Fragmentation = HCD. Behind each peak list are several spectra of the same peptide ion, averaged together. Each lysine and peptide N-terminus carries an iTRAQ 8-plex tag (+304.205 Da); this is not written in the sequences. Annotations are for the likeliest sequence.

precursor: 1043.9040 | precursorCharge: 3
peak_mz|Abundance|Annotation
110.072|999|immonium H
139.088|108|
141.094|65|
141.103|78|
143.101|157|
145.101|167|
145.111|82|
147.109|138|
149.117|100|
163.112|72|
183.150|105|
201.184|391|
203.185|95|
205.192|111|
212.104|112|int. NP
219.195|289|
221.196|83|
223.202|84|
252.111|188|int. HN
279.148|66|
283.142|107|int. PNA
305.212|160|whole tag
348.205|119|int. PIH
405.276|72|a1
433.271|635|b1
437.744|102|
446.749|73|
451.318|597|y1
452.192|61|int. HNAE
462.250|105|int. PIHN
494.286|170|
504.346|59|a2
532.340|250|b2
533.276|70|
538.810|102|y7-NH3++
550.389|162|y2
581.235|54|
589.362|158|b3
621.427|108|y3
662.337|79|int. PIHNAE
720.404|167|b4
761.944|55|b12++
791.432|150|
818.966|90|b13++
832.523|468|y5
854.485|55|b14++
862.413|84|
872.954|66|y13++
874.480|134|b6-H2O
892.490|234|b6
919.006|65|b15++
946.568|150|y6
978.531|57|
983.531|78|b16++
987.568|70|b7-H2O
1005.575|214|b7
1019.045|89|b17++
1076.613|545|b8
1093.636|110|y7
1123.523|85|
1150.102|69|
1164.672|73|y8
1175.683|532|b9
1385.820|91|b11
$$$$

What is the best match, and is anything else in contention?
QVGMATLAVPIHNAEEAFNPNAVK
Confidence: confident
Other contenders: n/a

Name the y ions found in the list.
y1, y2, y3, y5, y6, y7, y8 and y13.

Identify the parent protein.
3-deoxy-manno-octulosonate cytidylyltransferase (kdsB, P04951), residues 120 to 143.

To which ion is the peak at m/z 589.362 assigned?
The identity of the m/z 589.362 peak is b3: the first 3 residues (QVG), charge 1+.